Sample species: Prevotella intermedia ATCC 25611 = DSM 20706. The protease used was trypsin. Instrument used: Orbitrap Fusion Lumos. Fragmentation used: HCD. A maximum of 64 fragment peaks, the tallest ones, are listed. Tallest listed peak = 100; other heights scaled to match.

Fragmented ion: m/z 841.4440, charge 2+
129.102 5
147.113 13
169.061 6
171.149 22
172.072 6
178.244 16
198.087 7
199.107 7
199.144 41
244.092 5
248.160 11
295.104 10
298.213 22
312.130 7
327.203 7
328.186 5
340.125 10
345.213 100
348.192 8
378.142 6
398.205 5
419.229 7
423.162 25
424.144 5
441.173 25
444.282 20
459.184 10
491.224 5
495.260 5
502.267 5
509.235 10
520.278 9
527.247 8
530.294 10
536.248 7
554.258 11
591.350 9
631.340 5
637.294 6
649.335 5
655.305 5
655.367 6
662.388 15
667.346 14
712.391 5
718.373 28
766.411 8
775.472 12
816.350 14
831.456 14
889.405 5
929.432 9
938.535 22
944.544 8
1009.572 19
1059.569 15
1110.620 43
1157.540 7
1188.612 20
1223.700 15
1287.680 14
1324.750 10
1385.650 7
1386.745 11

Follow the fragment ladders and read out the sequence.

The precursor appears at m/z 841.4440 with charge 2+; its neutral mass is 1680.873 Da.

Reading from the C-terminal end, the y series starts at water plus a proton (19.018):
y1 147.113: +128.095 = K
y2 248.160: +101.047 = T
y3 345.213: +97.053 = P
y4 444.282: +99.069 = V
y5 591.350: +147.068 = F
y6 662.388: +71.038 = A
y7 775.472: +113.084 = L/I
y8 938.535: +163.063 = Y
y9 1009.572: +71.037 = A
y10 1110.620: +101.048 = T
y11 1223.700: +113.080 = L/I
y12 1324.750: +101.050 = T
From the final y ion to the whole peptide (MH+): 357.13 = an unassigned stretch

b ladder as read from the N-terminus, with a proton (1.007) as the base:
b ion 244.092: +243.085 = possibly D + Q, or E + N, or G + W (order not shown)
b ion 459.184: +215.092 = possibly N + T, or Q + S (order not shown)

The complement of y 1324.750 lies 114.05 from b 244.092: N

These singly charged ions give only part of the sequence: {243.085}NTLTAYLAFVPTK. L stands for leucine or isoleucine, which have the same mass.

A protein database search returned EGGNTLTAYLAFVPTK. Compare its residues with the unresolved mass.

EGG accounts for the 243.085 gap (calc. 243.086).
Calculated mass 1680.872 Da; observed 1680.873 Da.

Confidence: confident, 99%
Peak labels: 147.113 y1 | 248.160 y2 | 345.213 y3 | 444.282 y4 | 591.350 y5 | 662.388 y6 | 775.472 y7 | 938.535 y8 | 1009.572 y9 | 1110.620 y10 | 1223.700 y11 | 1324.750 y12 | 244.092 b3 | 459.184 b5 | 129.102 y1-H2O | 327.203 y3-H2O | 328.186 y3-NH3 | 169.061 b2-H2O | 340.125 b4-H2O | 441.173 b5-H2O | 554.258 b6-H2O | 655.305 b7-H2O | 889.405 b9-H2O | 172.072 int(GN) | 199.107 int(PT) | 348.192 int(AYL) | 419.229 int(AYLA) | 495.260 int(YLAF)